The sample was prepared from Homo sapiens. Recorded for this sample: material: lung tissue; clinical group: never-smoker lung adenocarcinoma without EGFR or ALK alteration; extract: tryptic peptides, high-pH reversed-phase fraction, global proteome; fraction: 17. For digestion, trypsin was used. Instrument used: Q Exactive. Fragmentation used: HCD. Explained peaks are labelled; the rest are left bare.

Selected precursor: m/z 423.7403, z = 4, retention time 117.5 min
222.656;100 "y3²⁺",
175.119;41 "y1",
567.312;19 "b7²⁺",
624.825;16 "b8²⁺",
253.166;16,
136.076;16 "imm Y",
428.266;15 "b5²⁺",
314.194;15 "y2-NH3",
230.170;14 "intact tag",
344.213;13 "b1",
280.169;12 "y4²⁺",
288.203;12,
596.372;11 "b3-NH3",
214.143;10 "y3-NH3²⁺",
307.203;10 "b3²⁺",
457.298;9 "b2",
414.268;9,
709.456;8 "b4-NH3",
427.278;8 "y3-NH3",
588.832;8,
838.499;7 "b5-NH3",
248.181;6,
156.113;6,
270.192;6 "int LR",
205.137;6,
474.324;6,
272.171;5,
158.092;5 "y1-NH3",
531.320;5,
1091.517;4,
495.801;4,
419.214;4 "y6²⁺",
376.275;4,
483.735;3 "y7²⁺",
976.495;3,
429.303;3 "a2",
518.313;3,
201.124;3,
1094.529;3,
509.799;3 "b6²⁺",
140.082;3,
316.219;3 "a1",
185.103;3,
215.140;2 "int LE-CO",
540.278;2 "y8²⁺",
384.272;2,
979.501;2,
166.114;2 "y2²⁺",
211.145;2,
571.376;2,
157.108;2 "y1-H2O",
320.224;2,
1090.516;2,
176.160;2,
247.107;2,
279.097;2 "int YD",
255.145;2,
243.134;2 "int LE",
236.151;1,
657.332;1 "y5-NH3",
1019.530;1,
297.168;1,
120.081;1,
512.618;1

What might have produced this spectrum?
(+229.16)-NLRLEYDDLRR (99%)

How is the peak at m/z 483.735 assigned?
The peak at m/z 483.735 belongs to y7²⁺, i.e. the last 7 residues (EYDDLRR), charge 2+.

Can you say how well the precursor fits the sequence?
m/z (calc) = 423.7402; error = +0.2 ppm.